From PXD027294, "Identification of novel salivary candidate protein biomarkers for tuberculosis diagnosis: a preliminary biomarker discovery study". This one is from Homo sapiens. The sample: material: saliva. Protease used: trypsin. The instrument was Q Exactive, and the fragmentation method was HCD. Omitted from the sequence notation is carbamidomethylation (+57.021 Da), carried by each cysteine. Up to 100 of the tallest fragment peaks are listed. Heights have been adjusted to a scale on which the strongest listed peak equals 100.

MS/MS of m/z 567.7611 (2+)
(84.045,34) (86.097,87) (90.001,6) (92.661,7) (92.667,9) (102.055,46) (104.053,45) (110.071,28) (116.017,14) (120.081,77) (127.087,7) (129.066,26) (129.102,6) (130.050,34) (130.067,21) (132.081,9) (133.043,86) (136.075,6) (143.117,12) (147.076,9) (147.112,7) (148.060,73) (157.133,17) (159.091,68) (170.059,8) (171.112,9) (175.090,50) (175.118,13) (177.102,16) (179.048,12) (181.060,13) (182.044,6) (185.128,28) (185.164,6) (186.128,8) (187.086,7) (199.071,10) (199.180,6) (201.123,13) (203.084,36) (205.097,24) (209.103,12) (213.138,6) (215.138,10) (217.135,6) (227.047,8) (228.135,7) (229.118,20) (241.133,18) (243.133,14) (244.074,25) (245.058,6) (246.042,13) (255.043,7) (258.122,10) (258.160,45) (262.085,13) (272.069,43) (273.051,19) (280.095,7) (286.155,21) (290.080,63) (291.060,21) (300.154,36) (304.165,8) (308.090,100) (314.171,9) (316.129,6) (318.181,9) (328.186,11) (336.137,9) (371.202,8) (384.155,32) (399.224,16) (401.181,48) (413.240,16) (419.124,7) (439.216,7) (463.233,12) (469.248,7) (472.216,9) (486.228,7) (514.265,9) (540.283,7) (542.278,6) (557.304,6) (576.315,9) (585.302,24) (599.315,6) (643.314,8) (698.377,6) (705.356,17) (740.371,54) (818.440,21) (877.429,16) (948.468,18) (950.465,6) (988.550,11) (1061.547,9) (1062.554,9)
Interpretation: WVDIALECE
Probability correct: 99%
Modified residues: only the fixed ones
Formula: C50H75N11O17S
Calculated mass: 1133.5063 Da
Explained intensity: 42%
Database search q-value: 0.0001
Measured neutral mass: 1133.508 Da
Labelled peaks:
84.05	immonium E-H2O
86.10	immonium L/I
102.06	immonium E
130.05	y1-H2O
133.04	immonium C(cam)
148.06	y1
159.09	immonium W
258.16	a2
286.16	b2
290.08	y2-H2O
300.15	int(DIA)
308.09	y2
314.17	int(ALE)
328.19	int(VDI)
399.22	int(VDIA)
401.18	b3
413.24	int(DIAL)
419.12	y3-H2O
514.27	b4
557.30	a5
585.30	b5